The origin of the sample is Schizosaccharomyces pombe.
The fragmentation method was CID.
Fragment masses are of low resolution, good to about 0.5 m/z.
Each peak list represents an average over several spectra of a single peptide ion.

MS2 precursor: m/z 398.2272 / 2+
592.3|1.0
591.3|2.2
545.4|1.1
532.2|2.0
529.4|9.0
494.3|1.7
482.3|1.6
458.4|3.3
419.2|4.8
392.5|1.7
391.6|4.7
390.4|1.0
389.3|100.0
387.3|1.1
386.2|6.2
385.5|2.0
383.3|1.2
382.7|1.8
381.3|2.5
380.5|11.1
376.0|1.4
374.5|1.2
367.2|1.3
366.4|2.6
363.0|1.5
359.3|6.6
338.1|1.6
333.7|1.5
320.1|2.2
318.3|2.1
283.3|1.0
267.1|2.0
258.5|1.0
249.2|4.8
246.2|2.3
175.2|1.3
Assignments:
246.2 y2 +AR
359.3 y3 +L
458.4 y4 +V
529.4 y5 +A
249.2 b2-H2O
320.1 b3-H2O
419.2 b4-H2O
389.3 prec-H2O 2+
Ranking:
  EHAVLAR (prob. 0.99)
PTMs: none; Molecular formula: C34H58N12O10; Calculated monoisotopic mass: 794.4399 Da; Matched intensity: 68%; Backbone bonds with an ion: 4 of 6